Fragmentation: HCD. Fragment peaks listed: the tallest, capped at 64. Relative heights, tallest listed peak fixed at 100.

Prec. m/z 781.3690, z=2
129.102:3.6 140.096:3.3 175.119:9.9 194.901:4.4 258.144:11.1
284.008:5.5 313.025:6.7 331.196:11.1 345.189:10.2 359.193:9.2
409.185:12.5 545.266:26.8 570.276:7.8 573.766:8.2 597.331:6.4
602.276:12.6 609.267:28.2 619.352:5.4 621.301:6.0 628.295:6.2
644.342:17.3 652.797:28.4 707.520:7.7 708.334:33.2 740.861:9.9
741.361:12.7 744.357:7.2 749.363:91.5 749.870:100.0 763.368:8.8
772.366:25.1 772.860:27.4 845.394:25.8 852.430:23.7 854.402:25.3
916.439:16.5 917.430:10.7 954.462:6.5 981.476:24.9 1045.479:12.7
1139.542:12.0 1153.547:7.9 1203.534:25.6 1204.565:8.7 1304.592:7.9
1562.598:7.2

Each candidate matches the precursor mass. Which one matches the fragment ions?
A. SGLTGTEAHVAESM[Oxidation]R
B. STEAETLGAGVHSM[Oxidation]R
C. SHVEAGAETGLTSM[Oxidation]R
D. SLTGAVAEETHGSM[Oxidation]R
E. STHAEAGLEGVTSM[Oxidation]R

A
Match counts for b and y ions: 16 for A, 4 for B, 4 for C, 6 for D and 3 for E.

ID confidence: 0.99
Ions assigned: y1 = 175.119; y3 = 409.185; y5 = 609.267; y6 = 708.334; y7 = 845.394; y8 = 916.439; y9 = 1045.479; y10 2+ = 573.766; y11 = 1203.534; y11 2+ = 602.276; y12 = 1304.592; y12 2+ = 652.797; b3 = 258.144; b4 = 359.193; b9 = 854.402; b12 = 1153.547; y3-CH4SO = 345.189; y5-CH4SO = 545.266; y8-CH4SO = 852.430; y9-CH4SO = 981.476; y11-CH4SO = 1139.542; y11-CH4SO 2+ = 570.276; b7-H2O = 628.295; a4 = 331.196; prec-H2O 2+ = 772.366; prec-NH3 2+ = 772.860